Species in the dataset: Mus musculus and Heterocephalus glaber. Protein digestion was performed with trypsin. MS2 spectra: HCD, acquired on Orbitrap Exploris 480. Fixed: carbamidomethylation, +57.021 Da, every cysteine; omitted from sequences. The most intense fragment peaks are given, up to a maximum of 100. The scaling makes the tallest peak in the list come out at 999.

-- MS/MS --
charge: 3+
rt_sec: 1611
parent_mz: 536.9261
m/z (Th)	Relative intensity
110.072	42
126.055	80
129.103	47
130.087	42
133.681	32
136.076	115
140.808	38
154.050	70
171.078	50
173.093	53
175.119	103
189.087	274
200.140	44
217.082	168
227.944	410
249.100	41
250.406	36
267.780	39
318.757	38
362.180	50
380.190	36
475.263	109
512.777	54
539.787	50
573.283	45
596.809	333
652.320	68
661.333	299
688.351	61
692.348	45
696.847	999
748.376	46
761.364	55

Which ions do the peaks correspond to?
immonium Y 136.076, y1+ 175.119, a2+ 189.087, b2+ 217.082, y8++ 475.263, y9++ 539.787, y10++ 596.809, y11-H2O++ 652.320, y11++ 661.333, y12++ 696.847, y6-NH3+ 748.376, y13++ 761.364

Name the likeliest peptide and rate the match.
1) SEAENEALREYAAR (firm)

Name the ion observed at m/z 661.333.
m/z 661.333 = y11++; the last 11 residues (ENEALREYAAR), charge 2+.